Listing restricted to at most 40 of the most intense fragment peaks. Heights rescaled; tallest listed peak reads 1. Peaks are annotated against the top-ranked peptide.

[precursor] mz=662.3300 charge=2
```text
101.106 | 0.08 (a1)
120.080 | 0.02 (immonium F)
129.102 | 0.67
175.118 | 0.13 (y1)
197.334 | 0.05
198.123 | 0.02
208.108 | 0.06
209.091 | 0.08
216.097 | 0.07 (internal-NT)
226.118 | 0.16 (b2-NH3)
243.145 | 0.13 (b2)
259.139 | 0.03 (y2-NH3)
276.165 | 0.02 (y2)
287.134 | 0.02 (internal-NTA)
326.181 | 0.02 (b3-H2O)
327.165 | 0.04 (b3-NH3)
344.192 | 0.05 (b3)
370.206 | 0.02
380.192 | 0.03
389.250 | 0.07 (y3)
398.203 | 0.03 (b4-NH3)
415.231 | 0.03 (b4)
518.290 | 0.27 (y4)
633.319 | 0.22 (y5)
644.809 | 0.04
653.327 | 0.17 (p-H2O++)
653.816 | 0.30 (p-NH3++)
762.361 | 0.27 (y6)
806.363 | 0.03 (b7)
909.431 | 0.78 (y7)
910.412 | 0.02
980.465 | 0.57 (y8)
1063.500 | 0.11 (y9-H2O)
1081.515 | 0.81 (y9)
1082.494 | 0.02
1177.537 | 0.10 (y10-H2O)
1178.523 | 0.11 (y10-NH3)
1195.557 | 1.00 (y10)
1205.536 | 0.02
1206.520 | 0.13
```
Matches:
1. KNTAFEDELTR	confident, 99%
Mods: none; Calculated monoisotopic mass: 1322.6466 Da; Explained intensity: 83%; Backbone bonds with an ion: 10 of 10; From protein: BTB domain-containing protein (SMACR_07310, A0A8S8ZHR1); Protein positions: 724-734; Species: Sordaria macrospora; Precursor neutral mass: 1322.645 Da; Order taken from the database: none

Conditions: Organism of origin: Sordaria macrospora. The sample: strain: R19027 (wild type); genotype: wild type; genome: PRJNA391581; material: mycelium; time: 7 days; medium: BMM liquid medium; method: trypsin digestion, pH 8. Peptides were generated by digestion with trypsin.